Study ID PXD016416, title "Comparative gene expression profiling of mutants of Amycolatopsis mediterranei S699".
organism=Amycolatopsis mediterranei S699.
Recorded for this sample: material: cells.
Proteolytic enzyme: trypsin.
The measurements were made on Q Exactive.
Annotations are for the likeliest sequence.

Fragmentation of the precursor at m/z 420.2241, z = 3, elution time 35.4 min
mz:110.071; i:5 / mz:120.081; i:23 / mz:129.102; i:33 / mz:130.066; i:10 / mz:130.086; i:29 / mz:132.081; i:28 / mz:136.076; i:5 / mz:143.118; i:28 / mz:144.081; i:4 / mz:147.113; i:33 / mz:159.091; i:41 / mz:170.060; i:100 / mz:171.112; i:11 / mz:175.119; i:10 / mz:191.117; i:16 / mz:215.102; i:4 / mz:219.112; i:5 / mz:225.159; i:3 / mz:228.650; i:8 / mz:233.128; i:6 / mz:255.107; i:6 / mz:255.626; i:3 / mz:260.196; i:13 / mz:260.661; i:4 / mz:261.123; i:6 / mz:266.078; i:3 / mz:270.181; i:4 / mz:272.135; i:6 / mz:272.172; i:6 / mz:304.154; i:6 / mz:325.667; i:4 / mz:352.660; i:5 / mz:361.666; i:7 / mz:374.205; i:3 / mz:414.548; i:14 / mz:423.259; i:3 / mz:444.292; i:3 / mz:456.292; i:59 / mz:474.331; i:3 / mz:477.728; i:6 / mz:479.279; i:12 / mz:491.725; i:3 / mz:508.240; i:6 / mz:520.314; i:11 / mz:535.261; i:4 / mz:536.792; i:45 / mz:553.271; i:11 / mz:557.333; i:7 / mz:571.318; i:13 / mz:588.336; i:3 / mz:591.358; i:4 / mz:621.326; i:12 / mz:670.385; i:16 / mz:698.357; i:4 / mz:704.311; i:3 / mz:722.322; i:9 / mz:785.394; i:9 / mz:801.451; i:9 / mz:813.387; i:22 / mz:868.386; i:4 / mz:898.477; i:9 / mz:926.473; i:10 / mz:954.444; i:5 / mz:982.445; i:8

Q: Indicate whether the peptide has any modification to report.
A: Nope.

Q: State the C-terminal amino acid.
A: Residue: lysine (K).

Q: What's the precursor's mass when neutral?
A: The calculation (m/z − 1.00728) × 3 returns 1257.650 Da.

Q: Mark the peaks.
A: 147.11 [y1], 260.20 [y2], 423.26 [y3], 520.31 [y4], 260.66 [y4++], 801.45 [y7], 479.28 [y8++], 536.79 [y9++], 129.10 [y1-H2O], 130.09 [y1-NH3], 722.32 [b6-NH3], 361.67 [b6-NH3++], 982.45 [b8-NH3], 491.73 [b8-NH3++], 414.55 [p-NH3+++], 374.21 [int. PYL], 136.08 [Imm-Y], 159.09 [Imm-W]

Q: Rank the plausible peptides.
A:
* WDRPPSPYLK 99%
Further peaks fit a co-eluting peptide: GLVDPALR (2+), giving 171.11 [b2], 175.12 [y1], 270.18 [b3], 456.29 [y4], 571.32 [y5], 670.39 [y6]